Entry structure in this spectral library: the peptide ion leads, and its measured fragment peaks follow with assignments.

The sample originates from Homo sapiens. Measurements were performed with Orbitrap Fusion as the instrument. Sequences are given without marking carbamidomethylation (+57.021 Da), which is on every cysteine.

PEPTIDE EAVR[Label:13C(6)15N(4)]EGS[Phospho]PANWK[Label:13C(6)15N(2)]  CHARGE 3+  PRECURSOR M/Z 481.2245
130.064 / 3
137.102 / 9
137.115 / 14 <y1-18>
155.080 / 11
155.125 / 12 <y1>
159.090 / 35 <immonium W>
173.090 / 7 <a2>
183.074 / 6 <b2-18>
196.106 / 6
254.147 / 8
273.131 / 10 <internal NW-28>
277.653 / 6
282.142 / 4 <b3-18>
283.137 / 4 <internal PAN>
286.659 / 4
295.664 / 6
296.182 / 3
301.126 / 4 <internal NW>
312.170 / 12 <y5^2>
318.170 / 3
324.176 / 4 <y2-17>
326.641 / 8
338.172 / 3
341.202 / 24 <y2>
352.168 / 4
375.190 / 5 <y7-98^2>
377.692 / 33
383.560 / 8
386.197 / 6
386.698 / 100
389.564 / 4
400.695 / 7
404.185 / 4
415.885 / 4
416.218 / 9
422.199 / 9
436.553 / 7
438.217 / 8 <y3-17>
442.557 / 25
448.248 / 23 <b4-18>
455.243 / 24 <y3>
473.242 / 8
491.252 / 13
509.253 / 4 <y4-17>
513.756 / 7
521.264 / 5
522.764 / 21 <y9-98^2>
526.280 / 52 <y4>
549.293 / 6
572.296 / 16 <y10-98^2>
577.288 / 11 <b5-18>
590.298 / 4
595.372 / 6
607.815 / 5 <y11-98^2>
623.331 / 14 <y5>
634.309 / 6 <b6-18>
675.336 / 4
685.318 / 4
703.329 / 23
721.339 / 5 <b7-98>
749.368 / 4 <y7-98>
803.392 / 4
871.415 / 6
985.454 / 10
Confidence: very high, 99%